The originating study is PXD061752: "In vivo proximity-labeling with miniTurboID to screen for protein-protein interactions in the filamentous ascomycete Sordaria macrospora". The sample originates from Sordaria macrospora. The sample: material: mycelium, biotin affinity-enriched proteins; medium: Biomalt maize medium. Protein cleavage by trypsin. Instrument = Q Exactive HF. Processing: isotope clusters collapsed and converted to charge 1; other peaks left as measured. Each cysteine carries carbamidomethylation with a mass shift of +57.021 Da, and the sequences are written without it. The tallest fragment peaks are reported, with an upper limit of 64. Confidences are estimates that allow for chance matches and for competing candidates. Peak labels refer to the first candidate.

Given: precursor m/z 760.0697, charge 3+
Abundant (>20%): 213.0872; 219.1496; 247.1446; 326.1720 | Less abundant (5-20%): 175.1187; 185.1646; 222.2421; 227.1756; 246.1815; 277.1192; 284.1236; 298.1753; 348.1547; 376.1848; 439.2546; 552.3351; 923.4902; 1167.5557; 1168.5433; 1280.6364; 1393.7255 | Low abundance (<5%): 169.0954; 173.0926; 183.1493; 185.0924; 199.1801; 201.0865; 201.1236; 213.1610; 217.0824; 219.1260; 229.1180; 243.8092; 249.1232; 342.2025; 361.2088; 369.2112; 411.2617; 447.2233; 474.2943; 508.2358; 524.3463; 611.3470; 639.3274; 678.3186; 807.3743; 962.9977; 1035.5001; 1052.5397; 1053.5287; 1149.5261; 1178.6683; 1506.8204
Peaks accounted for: 246.18 -> y2 +VK; 361.21 -> y3 +D; 474.29 -> y4 +L; 611.35 -> y5 +H; 923.49 -> y8 +PTN; 1052.54 -> y9 +E; 1167.56 -> y10 +D; 1280.64 -> y11 +L; 1393.73 -> y12 +L; 1506.82 -> y13 +L; 247.14 -> b2 +VF; 376.18 -> b3 +E; 447.22 -> b4 +A; 1035.50 -> y9-17; 219.15 -> a2; 169.10 -> int. AP; 173.09 -> int. EA-28; 185.09 -> int. PD-28; 199.18 -> int. IL-28; 201.09 -> int. EA; 201.12 -> int. DI-28; 213.09 -> int. PD; 227.18 -> int. IL; 229.12 -> int. DI; 249.12 -> int. FE-28; 277.12 -> int. FE; 284.12 -> int. APD; 326.17 -> int. PDI; 342.20 -> int. DIL; 348.15 -> int. FEA; 439.25 -> int. PDIL; 552.34 -> int. PDILL; 678.32 -> int. PTNHLD
Best match: VFEAPDILLLDEPTNHLDVK
Confidence: 99%
Alternative assignments: none
Modifications: none
Elemental formula: C104H164N24O33
Mass error: -0.9 ppm
Share of listed intensity explained: 82%
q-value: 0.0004
Residues the ladder does not order: V1-F2, P5-I7, P13-N15, V19-K20